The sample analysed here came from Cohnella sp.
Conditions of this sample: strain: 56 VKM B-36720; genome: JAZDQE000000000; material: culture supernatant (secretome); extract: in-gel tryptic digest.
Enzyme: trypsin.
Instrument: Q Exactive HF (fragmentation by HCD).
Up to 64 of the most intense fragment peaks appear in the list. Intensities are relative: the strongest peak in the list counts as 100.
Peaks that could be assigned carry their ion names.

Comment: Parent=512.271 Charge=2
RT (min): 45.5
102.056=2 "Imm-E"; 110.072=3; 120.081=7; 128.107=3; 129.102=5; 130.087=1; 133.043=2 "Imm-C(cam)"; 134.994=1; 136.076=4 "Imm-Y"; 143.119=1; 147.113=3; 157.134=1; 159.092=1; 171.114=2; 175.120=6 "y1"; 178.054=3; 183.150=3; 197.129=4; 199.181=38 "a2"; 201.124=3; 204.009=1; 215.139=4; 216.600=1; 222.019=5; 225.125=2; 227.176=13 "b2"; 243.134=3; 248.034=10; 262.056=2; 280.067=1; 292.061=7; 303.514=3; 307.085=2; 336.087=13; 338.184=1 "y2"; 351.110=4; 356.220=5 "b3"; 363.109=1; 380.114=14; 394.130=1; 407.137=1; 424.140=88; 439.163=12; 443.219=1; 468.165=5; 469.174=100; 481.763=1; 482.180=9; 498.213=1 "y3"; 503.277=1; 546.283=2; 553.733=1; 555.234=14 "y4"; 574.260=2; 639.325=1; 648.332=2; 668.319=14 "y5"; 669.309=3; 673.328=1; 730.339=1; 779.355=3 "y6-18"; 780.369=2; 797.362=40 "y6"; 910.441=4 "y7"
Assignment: LIEIGC(+57.02)YR
Probability correct: 99%
Modified residues: carbamidomethylation on C6 | Calculated mass: 1022.5219 Da | Explained intensity: 29% | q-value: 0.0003